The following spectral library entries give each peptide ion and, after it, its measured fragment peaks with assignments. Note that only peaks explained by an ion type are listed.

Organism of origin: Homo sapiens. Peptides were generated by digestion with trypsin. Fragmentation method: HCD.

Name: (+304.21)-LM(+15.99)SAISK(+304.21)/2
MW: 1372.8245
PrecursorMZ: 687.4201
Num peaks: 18
305.21 372 cleaved tag
390.31 179 a1
418.30 289 b1
451.32 310 y1
501.34 74 b2-CH4SO
538.35 328 y2
588.37 75 b3-CH4SO
651.44 140 y3
652.37 62 b3
655.42 999 precursor-CH4SO²⁺
659.41 201 b4-CH4SO
722.47 121 y4
723.40 79 b4
772.49 183 b5-CH4SO
809.51 183 y5
836.49 58 b5
859.52 71 b6-CH4SO
892.54 200 y6-CH4SO
Estimated probability: 0.99

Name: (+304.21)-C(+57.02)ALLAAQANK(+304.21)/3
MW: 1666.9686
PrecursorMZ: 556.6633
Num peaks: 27
115.09 43 internal AA-CO
143.08 66 internal AA
157.13 24 internal AL-CO
172.11 24 internal AQ-CO
185.13 35 internal AL
200.10 99 internal AQ
271.14 35 internal AAQ
283.19 11 y2²⁺
305.21 87 cleaved tag
437.25 12 a1
451.32 169 y1
465.25 118 b1
508.29 35 a2
536.28 481 b2
548.34 52 y2-NH3
565.36 311 y2
619.37 32 y3-NH3
621.37 85 a3
636.40 290 y3
649.37 999 b3
734.45 40 a4
746.45 14 y4-H2O
747.43 90 y4-NH3
762.45 361 b4
833.49 181 b5
889.51 12 y6-NH3
904.52 83 b6
Estimated probability: 0.99

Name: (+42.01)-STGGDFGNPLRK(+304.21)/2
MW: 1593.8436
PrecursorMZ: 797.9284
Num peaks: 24
120.08 83 Imm-F
213.09 155 b2-H2O
270.11 119 b3-H2O
288.12 94 b3
305.21 173 cleaved tag
331.12 330 internal TGGD
442.16 129 b5-H2O
451.32 308 y1
460.17 104 b5
494.81 88 y6²⁺
568.35 999 y7²⁺
590.39 154 y2-NH3
607.23 84 b6
682.88 83 y10²⁺
703.48 67 y3-NH3
733.40 128 y11²⁺
788.92 143 precursor-H2O²⁺
800.53 468 y4-NH3
817.56 145 y4
971.60 101 y6-NH3
988.62 145 y6
1135.69 92 y7
1144.53 273 b11
1364.77 90 y10
Estimated probability: 0.99